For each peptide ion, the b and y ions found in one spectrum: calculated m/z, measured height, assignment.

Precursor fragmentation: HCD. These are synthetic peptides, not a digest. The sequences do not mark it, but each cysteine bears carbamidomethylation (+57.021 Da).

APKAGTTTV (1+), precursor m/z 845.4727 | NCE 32
169.097 36 [b2]
219.134 7 [y2]
297.192 62 [b3]
368.229 100 [b4]
421.229 2 [y4]
425.251 36 [b5]
526.298 58 [b6]
549.288 13 [y6]
627.346 66 [b7]
677.383 57 [y7]
728.394 53 [b8]
774.436 50 [y8]

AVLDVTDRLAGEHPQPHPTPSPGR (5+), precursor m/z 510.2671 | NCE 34
171.113 37 [b2]
175.119 5 [y1]
257.143 14 [y5²⁺]
307.666 2 [y6²⁺]
329.193 13 [y3]
356.193 8 [y7²⁺]
416.225 8 [y4]
436.558 1 [y12³⁺]
473.249 10 [y9²⁺]
513.278 100 [y5]
522.259 1 [y15³⁺]
537.278 1 [y10²⁺]
567.297 3 [b16³⁺]
585.804 15 [y11²⁺]
611.987 4 [y17³⁺]
612.983 1 [b17³⁺]
614.326 9 [y6]
645.334 3 [b18³⁺]
650.329 3 [y18³⁺]
654.334 3 [y12²⁺]
684.012 12 [y19³⁺]
689.360 1 [b13²⁺]
711.378 41 [y7]
717.035 13 [y20³⁺]
747.366 3 [y14²⁺]
755.377 22 [y21³⁺]
782.884 2 [y15²⁺]
848.437 2 [y8]
945.490 13 [y9]
1170.601 2 [y11]

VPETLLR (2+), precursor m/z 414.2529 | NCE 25
175.119 2 [y1]
197.128 3 [b2]
364.719 100 [y6²⁺]
401.287 2 [y3]
502.335 10 [y4]
631.377 12 [y5]
728.430 12 [y6]

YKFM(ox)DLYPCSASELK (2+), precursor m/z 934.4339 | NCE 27
147.113 4 [y1]
260.197 10 [y2]
292.166 20 [b2]
389.239 1 [y3]
439.234 9 [b3]
476.271 6 [y4]
547.309 3 [y5]
586.269 4 [b4]
634.341 3 [y6]
701.296 11 [b5]
788.855 5 [y13²⁺]
794.371 3 [y7]
804.839 3 [b13²⁺]
814.380 14 [b6]
852.902 8 [y14²⁺]
861.381 3 [b14²⁺]
891.424 100 [y8]
977.444 41 [b7]
1054.487 33 [y9]
1167.571 14 [y10]
1234.527 1 [b9]
1282.598 13 [y11]
1392.596 1 [b11]
1429.634 7 [y12]
1576.702 11 [y13]
1608.671 3 [b13]